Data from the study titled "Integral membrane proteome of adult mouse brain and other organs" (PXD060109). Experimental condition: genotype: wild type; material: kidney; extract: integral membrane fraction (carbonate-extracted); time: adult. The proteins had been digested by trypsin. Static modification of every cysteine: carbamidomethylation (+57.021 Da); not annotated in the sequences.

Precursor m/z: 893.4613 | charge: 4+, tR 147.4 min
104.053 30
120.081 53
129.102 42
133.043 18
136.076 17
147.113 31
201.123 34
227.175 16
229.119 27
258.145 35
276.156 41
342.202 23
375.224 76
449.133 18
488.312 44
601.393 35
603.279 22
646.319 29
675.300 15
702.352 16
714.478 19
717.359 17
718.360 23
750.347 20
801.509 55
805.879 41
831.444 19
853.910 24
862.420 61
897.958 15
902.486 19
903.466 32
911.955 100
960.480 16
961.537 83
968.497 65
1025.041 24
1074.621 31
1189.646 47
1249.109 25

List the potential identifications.
KDIMDFLKNENFDLVLLDSMDLCSLLIVEK
Estimated confidence: 99%

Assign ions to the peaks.
147.113: y1
276.156: y2
375.224: y3
488.312: y4
601.393: y5
714.478: y6
801.509: y7
961.537: y8
1074.621: y9
1189.646: y10
903.466: y23(3+)
603.279: b5
750.347: b6
805.879: b13(2+)
862.420: b14(2+)
911.955: b15(2+)
968.497: b16(2+)
1025.041: b17(2+)
1249.109: b21(2+)
129.102: y1-H2O
258.145: y2-H2O
853.910: b14-NH3(2+)
201.123: int SL
227.175: int LL
229.119: int DI
342.202: int LLD
449.133: int DSMD
104.053: Imm-M
120.081: Imm-F
133.043: Imm-C(cam)

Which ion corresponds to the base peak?
m/z 911.955 = b15(2+); the first 15 residues (KDIMDFLKNENFDLV), charge 2+.